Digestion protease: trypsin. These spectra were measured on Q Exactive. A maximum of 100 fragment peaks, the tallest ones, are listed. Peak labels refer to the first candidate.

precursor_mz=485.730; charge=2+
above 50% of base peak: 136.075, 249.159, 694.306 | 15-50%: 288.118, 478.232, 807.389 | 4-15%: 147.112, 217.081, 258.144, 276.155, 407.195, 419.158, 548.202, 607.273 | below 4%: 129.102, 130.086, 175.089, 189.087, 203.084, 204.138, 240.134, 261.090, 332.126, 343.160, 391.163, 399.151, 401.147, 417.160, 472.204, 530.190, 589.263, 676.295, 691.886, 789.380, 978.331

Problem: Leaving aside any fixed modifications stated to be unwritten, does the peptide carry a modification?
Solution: No, there is none to report.

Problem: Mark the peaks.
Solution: 129.102 y1-H2O, 130.086 y1-NH3, 136.075 immonium Y, 147.112 y1, 175.089 internal AM-CO, 189.087 internal SE-CO, 203.084 internal AM, 217.081 internal SE, 249.159 a2, 258.144 y2-H2O, 261.090 internal ME, 276.155 y2, 288.118 internal SEA, 332.126 internal EAM, 407.195 y3, 419.158 internal SEAM, 478.232 y4, 589.263 y5-H2O, 607.273 y5, 676.295 y6-H2O, 694.306 y6, 789.380 y7-H2O, 807.389 y7

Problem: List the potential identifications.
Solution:
1) YISEAMEK (prob. 0.99)